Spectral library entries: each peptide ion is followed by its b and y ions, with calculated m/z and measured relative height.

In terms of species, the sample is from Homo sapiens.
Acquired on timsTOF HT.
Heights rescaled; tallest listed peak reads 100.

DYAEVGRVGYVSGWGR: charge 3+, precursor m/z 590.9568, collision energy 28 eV
279.098 7 b2
331.174 26 y6++
350.135 25 b3
396.188 24 b7++
418.220 12 y3
475.241 15 y4
479.177 15 b4
562.273 26 y5
568.802 25 y10++
597.312 23 y11++
646.847 37 y12++
661.342 13 y6
711.368 19 y13++
746.886 100 y14++
791.368 16 b7
828.418 21 y15++
881.426 14 y8
890.437 23 b8
947.458 8 b9
1110.521 23 b10

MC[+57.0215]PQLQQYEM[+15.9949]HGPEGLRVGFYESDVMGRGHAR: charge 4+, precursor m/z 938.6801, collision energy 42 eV
292.078 62 b2
327.183 48 y6++
442.238 64 y8++
517.190 40 b4
543.267 60 y10++
630.274 35 b5
731.799 16 b11++
758.332 42 b6
886.391 19 b7
918.950 100 y16++
1036.461 21 b17++

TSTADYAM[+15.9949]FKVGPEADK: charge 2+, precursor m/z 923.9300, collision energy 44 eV
262.140 74 y2
476.199 78 b5
559.272 81 y5
616.294 39 y6
639.262 77 b6
710.299 70 b7
715.362 100 y7
843.457 83 y8
857.335 43 b8
990.525 48 y9
1137.561 70 y10
1208.598 51 y11
1231.566 49 b11
1371.661 42 y12

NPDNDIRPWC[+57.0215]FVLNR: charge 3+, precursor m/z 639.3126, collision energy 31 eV
289.162 70 y2
402.246 49 y3
441.173 65 b4
501.314 47 y4
546.276 96 y8++
556.200 50 b5
624.327 50 y9++
634.777 30 b10++
648.383 64 y5
680.869 31 y10++
738.382 45 y11++
795.404 39 y12++
808.413 86 y6
814.388 59 b13++
825.385 62 b7
852.917 100 y13++
901.444 21 y14++
994.493 41 y7
1268.548 24 b10

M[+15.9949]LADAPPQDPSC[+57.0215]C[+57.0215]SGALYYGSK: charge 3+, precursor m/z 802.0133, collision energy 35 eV
447.191 34 b4
454.230 28 y4
518.228 100 b5
615.281 63 b6
617.293 100 y5
730.377 36 y6
782.824 79 y14++
801.414 42 y7
858.436 42 y8
943.906 55 y17++
1449.614 53 y13

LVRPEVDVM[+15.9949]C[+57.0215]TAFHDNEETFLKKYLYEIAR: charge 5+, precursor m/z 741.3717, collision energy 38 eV
359.240 16 y3
369.261 15 b3
405.229 28 b7++
454.764 12 b8++
464.250 10 y7++
466.314 12 b4
488.283 35 y4
528.281 13 b9++
528.298 13 y8++
592.345 39 y9++
595.356 26 b5
608.297 10 b10++
648.887 14 y10++
651.346 25 y5
694.339 20 b12++
694.425 19 b6
722.422 8 y11++
764.430 17 y6
772.945 29 y12++
809.452 100 b7
837.467 16 y13++
901.988 11 y14++
908.520 24 b8
927.493 35 y7
950.938 11 b16++
959.009 14 y15++
1015.459 9 b17++
1016.523 6 y16++
1055.555 9 b9
1055.588 21 y8
1079.980 14 b18++
1085.052 20 y17++
1130.504 9 b19++
1158.587 12 y18++
1183.683 13 y9
1194.105 7 y19++
1244.629 6 y20++
1296.767 14 y10
1324.644 6 y21++